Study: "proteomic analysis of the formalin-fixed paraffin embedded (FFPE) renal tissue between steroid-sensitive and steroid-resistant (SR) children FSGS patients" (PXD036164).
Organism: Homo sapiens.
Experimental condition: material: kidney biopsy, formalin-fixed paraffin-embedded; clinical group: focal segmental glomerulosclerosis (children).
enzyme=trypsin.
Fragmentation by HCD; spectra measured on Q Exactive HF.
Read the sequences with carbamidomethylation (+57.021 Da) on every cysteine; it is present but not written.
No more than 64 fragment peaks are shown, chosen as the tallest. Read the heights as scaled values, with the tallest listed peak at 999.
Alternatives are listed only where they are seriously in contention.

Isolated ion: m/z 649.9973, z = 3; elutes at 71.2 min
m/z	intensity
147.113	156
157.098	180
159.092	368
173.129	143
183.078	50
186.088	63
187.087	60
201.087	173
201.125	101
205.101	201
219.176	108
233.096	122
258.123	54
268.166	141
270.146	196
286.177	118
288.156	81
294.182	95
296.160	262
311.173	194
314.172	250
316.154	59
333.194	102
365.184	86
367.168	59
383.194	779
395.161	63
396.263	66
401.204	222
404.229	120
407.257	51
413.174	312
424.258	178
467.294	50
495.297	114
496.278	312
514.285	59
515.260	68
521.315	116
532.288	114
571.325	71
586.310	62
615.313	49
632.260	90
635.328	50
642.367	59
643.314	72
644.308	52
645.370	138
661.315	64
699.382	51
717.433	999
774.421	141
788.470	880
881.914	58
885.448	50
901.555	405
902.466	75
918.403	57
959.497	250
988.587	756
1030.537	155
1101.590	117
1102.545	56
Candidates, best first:
- TMLDSLWAAGQELQAWK, almost certain, 99%
Mods: none
Theoretical neutral mass: 1946.9560 Da
Error: +7.2 ppm
Intensity explained: 23%
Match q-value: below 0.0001
Organism: Homo sapiens
Neutral mass: 1946.970 Da
Identified fragments:
147.11  y1
159.09  immonium W
205.10  a2
233.10  b2
316.15  int(LDS)
333.19  y2
404.23  y3
515.26  y4-NH3
532.29  y4
635.33  y11-H2O²⁺
643.31  b6-H2O
644.31  precursor-NH3³⁺
645.37  y5
661.32  b6
774.42  y6
885.45  y7-NH3
902.47  y7
959.50  y8
1030.54  y9
1101.59  y10